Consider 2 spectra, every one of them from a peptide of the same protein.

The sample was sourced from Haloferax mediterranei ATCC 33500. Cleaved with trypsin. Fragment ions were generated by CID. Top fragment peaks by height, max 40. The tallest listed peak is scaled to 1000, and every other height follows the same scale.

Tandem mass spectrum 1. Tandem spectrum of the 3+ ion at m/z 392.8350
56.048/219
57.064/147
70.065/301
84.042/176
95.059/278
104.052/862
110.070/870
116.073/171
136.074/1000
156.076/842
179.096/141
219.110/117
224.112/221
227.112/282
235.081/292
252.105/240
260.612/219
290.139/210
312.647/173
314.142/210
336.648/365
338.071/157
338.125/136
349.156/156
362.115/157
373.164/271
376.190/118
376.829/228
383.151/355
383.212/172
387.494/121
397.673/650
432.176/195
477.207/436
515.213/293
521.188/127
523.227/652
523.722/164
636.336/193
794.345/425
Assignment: MNHPGYYSAH (99%)
Assignments:
* 70.065 = imm(P)
* 104.052 = imm(M)
* 110.070 = imm(H)
* 136.074 = imm(Y)
* 156.076 = y1
* 227.112 = y2
* 314.142 = y3
* 349.156 = y6(2+)
* 383.151 = b3
* 397.673 = y7(2+)
* 432.176 = b7(2+)
* 477.207 = y4
* 523.227 = y9(2+)
* 794.345 = y7

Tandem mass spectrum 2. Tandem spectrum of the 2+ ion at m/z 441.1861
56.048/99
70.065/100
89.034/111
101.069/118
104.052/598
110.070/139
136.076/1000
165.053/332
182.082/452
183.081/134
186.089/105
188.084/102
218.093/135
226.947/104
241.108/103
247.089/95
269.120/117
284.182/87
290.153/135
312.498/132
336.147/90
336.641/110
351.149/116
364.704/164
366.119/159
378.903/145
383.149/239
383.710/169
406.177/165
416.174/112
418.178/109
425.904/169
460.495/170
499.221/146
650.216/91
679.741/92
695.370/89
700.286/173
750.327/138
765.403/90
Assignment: MNHPGYY (90%)
Assignments:
* 70.065 = imm(P)
* 104.052 = imm(M)
* 110.070 = imm(H)
* 136.076 = imm(Y)
* 182.082 = y1
* 218.093 = a2
* 269.120 = b5(2+)
* 366.119 = b3-NH3
* 383.149 = b3
* 499.221 = y4
* 700.286 = b6
* 750.327 = y6

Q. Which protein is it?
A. ABC transporter substrate-binding protein (HFX_1687, I3R583).

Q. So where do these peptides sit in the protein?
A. MNHPGYY (254-260), MNHPGYYSAH (254-263).

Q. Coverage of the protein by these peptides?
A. Of the 404 residues in the protein, the peptides cover 10, or 2%.